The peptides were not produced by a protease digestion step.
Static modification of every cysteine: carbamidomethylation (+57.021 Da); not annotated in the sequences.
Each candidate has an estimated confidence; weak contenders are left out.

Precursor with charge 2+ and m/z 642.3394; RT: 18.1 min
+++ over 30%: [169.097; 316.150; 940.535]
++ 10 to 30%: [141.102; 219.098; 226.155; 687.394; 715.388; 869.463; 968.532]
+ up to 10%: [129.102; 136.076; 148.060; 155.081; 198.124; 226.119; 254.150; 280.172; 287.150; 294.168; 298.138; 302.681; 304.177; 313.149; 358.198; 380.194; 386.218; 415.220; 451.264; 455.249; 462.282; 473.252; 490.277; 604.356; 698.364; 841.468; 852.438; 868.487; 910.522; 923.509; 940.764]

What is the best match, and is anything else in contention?
1. FRVSPQPGVPAE (confidence 99%)

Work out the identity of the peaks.
y1 148.060; y2 219.098; y3 316.150; y4 415.220; b2 304.177; b4 490.277; b6 715.388; b6^2+ 358.198; b8 869.463; b9 968.532; y3-H2O 298.138; b2-NH3 287.150; b3-NH3 386.218; b4-NH3 473.252; b6-NH3 698.364; b8-NH3 852.438; a4 462.282; a6 687.394; a8 841.468; a9 940.535; int(PA-CO) 141.102; int(PG) 155.081; int(PA) 169.097; int(PQ-CO) 198.124; int(PQ) 226.119; int(PGV) 254.150; int(SPQ) 313.149; int(PQPG) 380.194